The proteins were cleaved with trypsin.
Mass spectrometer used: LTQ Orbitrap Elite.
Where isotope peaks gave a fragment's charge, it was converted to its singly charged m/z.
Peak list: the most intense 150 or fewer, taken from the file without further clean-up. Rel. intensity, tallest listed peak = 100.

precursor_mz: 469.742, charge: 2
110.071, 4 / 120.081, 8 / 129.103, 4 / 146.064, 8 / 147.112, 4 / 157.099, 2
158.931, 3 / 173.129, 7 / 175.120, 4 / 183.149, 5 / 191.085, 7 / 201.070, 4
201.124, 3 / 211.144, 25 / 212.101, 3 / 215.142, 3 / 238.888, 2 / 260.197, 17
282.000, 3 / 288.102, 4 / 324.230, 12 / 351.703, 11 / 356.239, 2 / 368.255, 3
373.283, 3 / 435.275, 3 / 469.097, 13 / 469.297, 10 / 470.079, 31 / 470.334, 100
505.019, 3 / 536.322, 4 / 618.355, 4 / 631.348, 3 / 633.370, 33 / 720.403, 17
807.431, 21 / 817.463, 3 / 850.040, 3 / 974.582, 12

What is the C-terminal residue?
Arginine, R.

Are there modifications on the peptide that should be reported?
None to report.

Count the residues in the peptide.
8 amino acid residues.

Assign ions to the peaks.
175.120 y1 +R | 435.275 y3 +FL | 536.322 y4 +T | 633.370 y5 +P | 720.403 y6 +S | 807.431 y7 +S | 351.703 y6-H2O(2+) | 201.070 b2-H2O | 288.102 b3-H2O | 191.085 a2 | 120.081 immonium F

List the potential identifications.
{"MSSPTFLR": 0.99}

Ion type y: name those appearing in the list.
y1, y3, y4, y5, y6 and y7.

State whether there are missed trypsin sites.
There are none.

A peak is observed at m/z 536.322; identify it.
The peak at m/z 536.322 is assigned to y4, which represents the last 4 residues (TFLR), charge 1+.

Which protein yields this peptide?
Eukaryotic translation initiation factor 4 gamma 3 (EIF4G3, O43432), residues 1457 to 1464.